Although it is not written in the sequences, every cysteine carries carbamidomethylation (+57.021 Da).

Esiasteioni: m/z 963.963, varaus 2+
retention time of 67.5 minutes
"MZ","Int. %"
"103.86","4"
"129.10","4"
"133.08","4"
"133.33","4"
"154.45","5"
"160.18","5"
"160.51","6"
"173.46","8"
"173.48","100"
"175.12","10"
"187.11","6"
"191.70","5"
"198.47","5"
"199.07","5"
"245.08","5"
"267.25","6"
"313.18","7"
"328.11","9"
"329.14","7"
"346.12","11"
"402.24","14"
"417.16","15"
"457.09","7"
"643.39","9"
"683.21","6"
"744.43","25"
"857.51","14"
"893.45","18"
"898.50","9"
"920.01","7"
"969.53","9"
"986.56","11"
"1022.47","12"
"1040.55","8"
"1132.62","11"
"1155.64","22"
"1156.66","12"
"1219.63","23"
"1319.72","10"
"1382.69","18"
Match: DTEAQYSM(ox)QLTQLQVR, 0.99
Mods: oxidation on M8
Calculated monoisotopic mass: 1925.9153 Da
Intensity explained: 39%
Bonds covered: 10 of 15
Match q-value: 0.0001
Measured neutral mass: 1925.911 Da
Residues whose order the peaks leave open: D1-E3, M8-Q9, Q12-L13, Q14-V15
Annotated peaks: y(1) = 175.12, y(3) = 402.24, y(5) = 643.39, y(6) = 744.43, y(7) = 857.51, y(9) = 1132.62, y(10) = 1219.63, y(11) = 1382.69, b(3) = 346.12, b(4) = 417.16, y(10)-CH4SO = 1155.64, b(2)-H2O = 199.07, b(3)-H2O = 328.11

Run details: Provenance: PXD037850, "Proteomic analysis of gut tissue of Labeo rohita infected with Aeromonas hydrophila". The sample originates from Labeo rohita. Sample conditions: material: intestine tissue; treatment: vehicle (PBS injection); time: 48 hours post infection. Digestion of the proteins employed trypsin. Spectra from Orbitrap Fusion, fragmentation method HCD.